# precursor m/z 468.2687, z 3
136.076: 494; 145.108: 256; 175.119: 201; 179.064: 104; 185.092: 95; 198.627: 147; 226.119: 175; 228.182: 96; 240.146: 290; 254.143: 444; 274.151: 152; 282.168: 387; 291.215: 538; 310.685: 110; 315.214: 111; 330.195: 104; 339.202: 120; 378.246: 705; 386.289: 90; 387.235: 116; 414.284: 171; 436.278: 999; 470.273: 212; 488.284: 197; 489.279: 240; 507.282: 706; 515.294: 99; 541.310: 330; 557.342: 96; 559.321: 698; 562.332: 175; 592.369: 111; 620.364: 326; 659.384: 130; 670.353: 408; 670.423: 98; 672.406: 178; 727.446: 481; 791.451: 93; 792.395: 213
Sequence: [+144.1021]-HPQLLYESK[+144.1021]
Match probability: 98%
Alternative assignments: -
Theoretical neutral mass: 1401.7860 Da; Precursor error: -1.2 ppm; Intensity explained: 47%; Cleavages seen: 6 of 8
Peak labels:
- b3, 507.282
- y2, 378.246
- y1, 291.215
- Imm-Y, 136.076
- b3²⁺, 254.143
- y4, 670.353
- b1, 282.168
- b4, 620.364
- intact tag, 145.108
- y3-H2O, 489.279
- internal PQ, 226.119
- internal PQL, 339.202
- a4, 592.369
- b4²⁺, 310.685

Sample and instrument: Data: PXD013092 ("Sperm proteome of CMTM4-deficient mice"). Organism of origin: Mus musculus. Digestion: trypsin. The measurements were made on Q Exactive.